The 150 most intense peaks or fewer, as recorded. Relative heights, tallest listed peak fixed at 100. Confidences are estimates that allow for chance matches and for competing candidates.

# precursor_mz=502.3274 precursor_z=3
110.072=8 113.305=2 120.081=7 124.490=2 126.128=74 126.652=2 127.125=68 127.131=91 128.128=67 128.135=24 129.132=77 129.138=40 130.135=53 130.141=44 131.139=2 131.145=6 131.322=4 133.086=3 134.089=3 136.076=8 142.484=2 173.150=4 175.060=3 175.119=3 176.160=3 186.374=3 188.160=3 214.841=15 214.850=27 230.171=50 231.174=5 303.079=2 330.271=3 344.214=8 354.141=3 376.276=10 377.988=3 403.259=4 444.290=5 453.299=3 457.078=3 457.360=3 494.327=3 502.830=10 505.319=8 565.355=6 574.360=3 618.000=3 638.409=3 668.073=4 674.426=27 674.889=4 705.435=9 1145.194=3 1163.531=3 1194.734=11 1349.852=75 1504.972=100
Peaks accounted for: 376.28 (y(1)), 505.32 (y(2)), 705.44 (y(4)), 344.21 (b(1)), 444.29 (b(4)^2+), 565.36 (b(6)^2+), 1504.97 (prec), 230.17 (cleaved tag), 126.13 (tag reporter), 127.13 (tag reporter), 127.13 (tag reporter), 128.13 (tag reporter), 128.14 (tag reporter), 129.13 (tag reporter), 129.14 (tag reporter), 130.14 (tag reporter), 130.14 (tag reporter), 131.14 (tag reporter), 131.15 (tag reporter), 231.17 (cleaved tag isotope)
Candidate: [+229.1629]-NVK[+229.1629]SLEK[+229.1629]
Confidence: fairly high, 90%
PTMs: a TMT 6/10/11-plex tag on the N-terminus, a TMT 6/10/11-plex tag on K3 and a TMT 6/10/11-plex tag on K7 | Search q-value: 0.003 | Organism: Homo sapiens | Residues the ladder does not order: V2-K3

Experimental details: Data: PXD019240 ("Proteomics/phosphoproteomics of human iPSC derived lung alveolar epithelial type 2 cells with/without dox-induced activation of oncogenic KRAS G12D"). Sample from Homo sapiens. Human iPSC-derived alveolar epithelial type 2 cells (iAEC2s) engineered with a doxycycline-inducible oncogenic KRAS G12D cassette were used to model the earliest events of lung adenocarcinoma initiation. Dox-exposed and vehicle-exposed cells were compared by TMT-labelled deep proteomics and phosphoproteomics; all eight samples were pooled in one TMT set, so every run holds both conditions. Sample details: strain: iPSC line with NKX2-1 GFP and SFTPC tdTomato reporters; material: iPSC-derived alveolar epithelial type 2 cells; genotype: doxycycline-inducible KRAS G12D in AAVS1; extract: whole proteome; tmt mix: doxycycline vs vehicle. Peptides were produced with trypsin as the protease. The mass spectrometer was Q Exactive HF-X. Fragment m/z values are singly charged equivalents where a charge could be assigned, and as recorded otherwise.